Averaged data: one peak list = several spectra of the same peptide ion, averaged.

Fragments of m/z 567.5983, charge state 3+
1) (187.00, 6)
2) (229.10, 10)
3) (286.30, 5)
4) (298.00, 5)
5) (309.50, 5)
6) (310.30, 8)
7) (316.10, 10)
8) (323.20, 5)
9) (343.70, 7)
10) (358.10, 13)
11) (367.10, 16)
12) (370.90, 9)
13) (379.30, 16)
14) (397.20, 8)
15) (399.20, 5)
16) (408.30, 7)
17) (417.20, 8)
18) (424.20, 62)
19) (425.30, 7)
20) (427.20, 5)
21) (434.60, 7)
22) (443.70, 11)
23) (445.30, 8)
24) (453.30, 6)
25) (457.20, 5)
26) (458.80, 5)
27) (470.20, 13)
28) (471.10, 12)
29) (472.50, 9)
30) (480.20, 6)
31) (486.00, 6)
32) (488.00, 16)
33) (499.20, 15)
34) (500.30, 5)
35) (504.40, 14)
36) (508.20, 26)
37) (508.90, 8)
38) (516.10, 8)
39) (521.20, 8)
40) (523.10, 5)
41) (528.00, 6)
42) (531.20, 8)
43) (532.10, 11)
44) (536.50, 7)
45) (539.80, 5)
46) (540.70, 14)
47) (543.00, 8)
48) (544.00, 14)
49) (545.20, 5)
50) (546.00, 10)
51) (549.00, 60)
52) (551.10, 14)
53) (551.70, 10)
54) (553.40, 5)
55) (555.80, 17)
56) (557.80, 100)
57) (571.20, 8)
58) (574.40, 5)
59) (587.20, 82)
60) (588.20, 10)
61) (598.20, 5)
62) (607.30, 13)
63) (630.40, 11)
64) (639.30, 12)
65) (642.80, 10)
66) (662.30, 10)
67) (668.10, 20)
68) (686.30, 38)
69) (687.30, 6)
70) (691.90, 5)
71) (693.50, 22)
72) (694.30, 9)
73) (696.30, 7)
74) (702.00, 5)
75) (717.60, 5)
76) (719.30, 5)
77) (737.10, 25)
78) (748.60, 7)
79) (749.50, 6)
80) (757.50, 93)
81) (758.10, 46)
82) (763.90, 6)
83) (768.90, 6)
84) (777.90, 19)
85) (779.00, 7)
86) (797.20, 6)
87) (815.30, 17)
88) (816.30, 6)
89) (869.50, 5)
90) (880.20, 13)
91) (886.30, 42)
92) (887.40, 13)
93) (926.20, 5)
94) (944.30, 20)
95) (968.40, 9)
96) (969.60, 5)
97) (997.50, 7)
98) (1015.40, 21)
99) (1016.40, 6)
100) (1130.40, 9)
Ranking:
* DAETAVVEEWFGGYK - 99%
Chemical formula: C78H109N17O26 | Cleavages seen: 13 of 14 | Organism: Schizosaccharomyces pombe
Interpreted peaks: {"b2": 187.00, "b3-18": 298.00, "b3": 316.10, "b7^2": 343.70, "y3": 367.10, "y6^2": 379.30, "b4": 417.20, "y4": 424.20, "y4 iso1": 425.30, "y7^2": 443.70, "b5-18": 470.20, "b9^2": 472.50, "b5": 488.00, "y8-18^2": 499.20, "y8^2": 508.20, "y9^2": 557.80, "y5": 571.20, "b6": 587.20, "b6 iso1": 588.20, "y10^2": 607.30, "b11-18^2": 630.40, "b11^2": 639.30, "y11^2": 642.80, "b7": 686.30, "y12^2": 693.50, "b13^2": 696.30, "y13^2": 758.10, "b14^2": 777.90, "b8": 815.30, "b8 iso1": 816.30, "y7": 886.30, "y7 iso1": 887.40, "b9": 944.30, "y8": 1015.40, "y8 iso1": 1016.40, "b10": 1130.40}

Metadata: Taxon: Schizosaccharomyces pombe. Note that fragmentation was by CID. Fragment tolerance: 0.5 m/z.